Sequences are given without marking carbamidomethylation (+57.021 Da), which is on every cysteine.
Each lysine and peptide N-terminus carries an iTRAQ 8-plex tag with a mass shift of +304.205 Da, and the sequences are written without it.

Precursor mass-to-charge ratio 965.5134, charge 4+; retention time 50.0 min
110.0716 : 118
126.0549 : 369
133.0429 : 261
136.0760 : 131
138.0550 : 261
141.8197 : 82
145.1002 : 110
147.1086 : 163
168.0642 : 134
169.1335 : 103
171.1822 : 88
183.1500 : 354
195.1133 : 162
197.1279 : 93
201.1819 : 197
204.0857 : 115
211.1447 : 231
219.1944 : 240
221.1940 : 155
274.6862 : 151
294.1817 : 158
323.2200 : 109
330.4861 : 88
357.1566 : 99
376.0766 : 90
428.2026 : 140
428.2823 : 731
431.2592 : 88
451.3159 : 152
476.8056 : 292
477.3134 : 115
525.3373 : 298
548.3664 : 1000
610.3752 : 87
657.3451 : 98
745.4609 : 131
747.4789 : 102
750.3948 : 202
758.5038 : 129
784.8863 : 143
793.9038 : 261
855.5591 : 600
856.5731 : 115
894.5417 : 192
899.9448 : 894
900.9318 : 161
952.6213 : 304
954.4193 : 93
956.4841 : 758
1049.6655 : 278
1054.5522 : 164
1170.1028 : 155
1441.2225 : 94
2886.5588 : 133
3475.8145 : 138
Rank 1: CTEEGKWSPDIPVCAPITCPPPPIPK
Estimated probability: 99%
Precursor mass error: -1.1 ppm; Cleavages seen: 13 of 25; Protein's organism: Capra hircus; Precursor neutral mass: 3858.024 Da; Order not shown by the fragments: C1-K6, P9-D10, P12-V13, C14-A15, P16-C19, P23-I24
Peak labels:
- 548.3664: y2
- 899.9448: b10++
- 956.4841: b11++
- 428.2823: y5++
- 855.5591: y5
- 183.1500: int IP-CO
- 952.6213: y6
- 525.3373: y7++
- 476.8056: y6++
- 1049.6655: y7
- 133.0429: C(cam) immonium
- 793.9038: b8++
- 211.1447: int IP
- 750.3948: b7++
- 1054.5522: b13++
- 195.1133: int PP
- 1170.1028: b15++
- 451.3159: y1
- 274.6862: y2++
- 758.5038: y4
- 169.1335: int PV-CO
- 357.1566: int PVC
- 657.3451: b6++
- 197.1279: int PV

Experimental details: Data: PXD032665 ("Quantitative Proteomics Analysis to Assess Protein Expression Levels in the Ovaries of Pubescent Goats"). The sample was taken from Capra hircus. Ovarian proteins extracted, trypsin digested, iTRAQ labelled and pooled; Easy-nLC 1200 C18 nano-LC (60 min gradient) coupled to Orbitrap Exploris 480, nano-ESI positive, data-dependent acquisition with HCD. Sample details: strain: Anhui white goat; material: ovary; itraq mix: prepubertal and pubertal ovaries. Digestion of the proteins employed trypsin.